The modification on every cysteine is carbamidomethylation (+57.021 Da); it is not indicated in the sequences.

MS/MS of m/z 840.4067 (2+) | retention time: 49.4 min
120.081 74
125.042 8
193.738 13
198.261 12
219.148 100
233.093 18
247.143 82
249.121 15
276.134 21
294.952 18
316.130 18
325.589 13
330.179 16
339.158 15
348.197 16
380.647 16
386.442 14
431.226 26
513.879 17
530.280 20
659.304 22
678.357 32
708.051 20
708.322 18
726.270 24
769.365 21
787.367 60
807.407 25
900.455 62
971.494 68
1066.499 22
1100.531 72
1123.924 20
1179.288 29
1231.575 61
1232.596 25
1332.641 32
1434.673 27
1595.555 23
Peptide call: VFTTMEALQEHVQF
P(correct): 0.99
Molecular formula: C76H114N18O23S | Precursor mass error: -2.2 ppm | Explained intensity: 67% | Protein: Protein FAM170A (FAM170A, A1A519) | Protein positions: 236-249 | Organism: Homo sapiens | Order not shown by the fragments: V1-F2, H11-F14
Identified fragments: 530.28 [y4], 659.30 [y5], 787.37 [y6], 900.46 [y7], 971.49 [y8], 1100.53 [y9], 1231.58 [y10], 1332.64 [y11], 247.14 [b2], 348.20 [b3], 276.13 [y2-H2O], 769.37 [y6-H2O], 708.32 [y12-H2O++], 330.18 [b3-H2O], 431.23 [b4-H2O], 219.15 [a2], 233.09 [internal TM], 249.12 [internal FT], 120.08 [imm F]

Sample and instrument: Species: Homo sapiens. MS2 fragmentation method: HCD.